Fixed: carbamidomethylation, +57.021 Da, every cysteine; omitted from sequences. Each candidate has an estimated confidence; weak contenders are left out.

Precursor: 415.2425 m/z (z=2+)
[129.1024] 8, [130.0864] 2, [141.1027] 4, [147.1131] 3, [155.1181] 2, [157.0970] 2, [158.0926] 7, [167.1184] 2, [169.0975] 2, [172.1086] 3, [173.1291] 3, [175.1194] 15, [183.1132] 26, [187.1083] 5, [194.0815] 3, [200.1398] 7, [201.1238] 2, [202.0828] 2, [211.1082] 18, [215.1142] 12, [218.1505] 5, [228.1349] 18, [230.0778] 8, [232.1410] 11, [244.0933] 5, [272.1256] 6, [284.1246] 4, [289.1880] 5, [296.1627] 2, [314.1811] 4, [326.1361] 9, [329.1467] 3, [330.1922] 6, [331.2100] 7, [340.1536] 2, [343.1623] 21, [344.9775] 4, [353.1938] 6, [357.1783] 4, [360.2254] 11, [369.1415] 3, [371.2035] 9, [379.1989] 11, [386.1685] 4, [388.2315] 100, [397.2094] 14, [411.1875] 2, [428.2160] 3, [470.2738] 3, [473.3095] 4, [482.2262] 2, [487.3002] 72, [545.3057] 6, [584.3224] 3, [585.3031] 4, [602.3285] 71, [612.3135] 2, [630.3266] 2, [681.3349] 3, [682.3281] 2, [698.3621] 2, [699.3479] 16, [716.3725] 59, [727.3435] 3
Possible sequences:
  INEIAAAK [fairly confident, 90%]
Calculated monoisotopic mass: 828.4705 Da
Precursor mass error: -0.1 ppm
Intensity explained: 13%
Backbone bonds with an ion: 6 of 7
Protein: Conserved protein (Rv3075c, I6YF40)
Protein's organism: Mycobacterium tuberculosis
Residues whose order the peaks leave open: I1-N2
Ion assignments:
y1-H2O 129.1024
y1-NH3 130.0864
y1 147.1131
a2 200.1398
y2-NH3 201.1238
b2-NH3 211.1082
y2 218.1505
b2 228.1349
y3 289.1880
b3-NH3 340.1536
b3 357.1783
y4 360.2254
y5 473.3095
Probably mixed in: LNDVGVGR, charge 2, m/z 415.23; its peaks: y1 175.1194, y2 232.1410, y3 331.2100, b3 343.1623, y4 388.2315, y5 487.3002, y6 602.3285, y7 716.3725

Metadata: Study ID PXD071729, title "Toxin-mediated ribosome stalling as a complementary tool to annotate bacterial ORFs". Species sampled: Mycobacterium tuberculosis H37Rv. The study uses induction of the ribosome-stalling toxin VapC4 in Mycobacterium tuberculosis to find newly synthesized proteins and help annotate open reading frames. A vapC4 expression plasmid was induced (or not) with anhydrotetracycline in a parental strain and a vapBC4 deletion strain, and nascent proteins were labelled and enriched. Protein digestion was performed with trypsin. Acquisition instrument: Orbitrap Eclipse.